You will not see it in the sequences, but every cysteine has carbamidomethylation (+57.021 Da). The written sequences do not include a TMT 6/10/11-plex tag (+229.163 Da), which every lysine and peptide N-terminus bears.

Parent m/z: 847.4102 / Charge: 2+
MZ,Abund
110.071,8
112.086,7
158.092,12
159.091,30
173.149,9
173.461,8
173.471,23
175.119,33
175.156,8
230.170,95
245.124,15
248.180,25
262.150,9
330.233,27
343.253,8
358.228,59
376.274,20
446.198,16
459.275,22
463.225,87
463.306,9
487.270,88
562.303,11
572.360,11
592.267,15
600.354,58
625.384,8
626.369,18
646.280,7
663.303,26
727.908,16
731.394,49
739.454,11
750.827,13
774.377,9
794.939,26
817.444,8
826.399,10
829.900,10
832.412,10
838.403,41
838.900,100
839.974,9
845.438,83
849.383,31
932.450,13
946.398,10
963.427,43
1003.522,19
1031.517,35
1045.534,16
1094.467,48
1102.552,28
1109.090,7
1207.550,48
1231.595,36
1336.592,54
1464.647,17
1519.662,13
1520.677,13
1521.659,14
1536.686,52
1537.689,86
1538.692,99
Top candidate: QELMNWAEGGSSR (prob. 99%)
PTMs: only the fixed ones | Elemental formula: C68[13C]4H113N20[15N]O24S | Mass error: -2.0 ppm | Backbone bonds with an ion: 10 of 12 | From protein: Importin N-terminal domain-containing protein (CTHT_0036850, G0S7M4) | Position in protein: 969-981 | Stretches of unproven order: G9-S11
Fragment matches: {"838.900": "parent-NH3(2+)", "230.170": "intact tag", "487.270": "b2", "463.225": "y5", "845.438": "b5", "358.228": "b1", "600.354": "b3", "1336.592": "y12", "731.394": "b4", "1094.467": "y10", "1207.550": "y11", "963.427": "y9", "838.403": "parent-H2O(2+)", "1231.595": "b8", "1031.517": "b6", "175.119": "y1", "849.383": "y8", "159.091": "imm W", "1102.552": "b7", "330.233": "a1", "663.303": "y7", "459.275": "a2", "1003.522": "a6", "446.198": "y5-NH3", "592.267": "y6", "245.124": "y2-NH3", "158.092": "y1-NH3", "572.360": "a3", "946.398": "y9-NH3", "262.150": "y2", "817.444": "a5", "112.086": "imm R-NH3", "646.280": "y7-NH3"}

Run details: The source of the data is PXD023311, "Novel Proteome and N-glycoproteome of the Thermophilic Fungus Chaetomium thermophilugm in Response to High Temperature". The sample under study is from Thermochaetoides thermophila. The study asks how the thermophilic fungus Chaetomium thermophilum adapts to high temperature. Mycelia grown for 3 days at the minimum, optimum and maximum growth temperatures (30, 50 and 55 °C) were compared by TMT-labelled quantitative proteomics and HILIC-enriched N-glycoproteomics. Experimental condition: strain: CGMCC 3.17990; material: mycelium; medium: CCM medium; time: 3 days growth; temperature: 30, 50 and 55 °C mixed in one TMT set; fraction: 1. Enzyme used for proteolysis: trypsin. Tandem mass spectra were obtained on Q Exactive Plus by means of HCD fragmentation.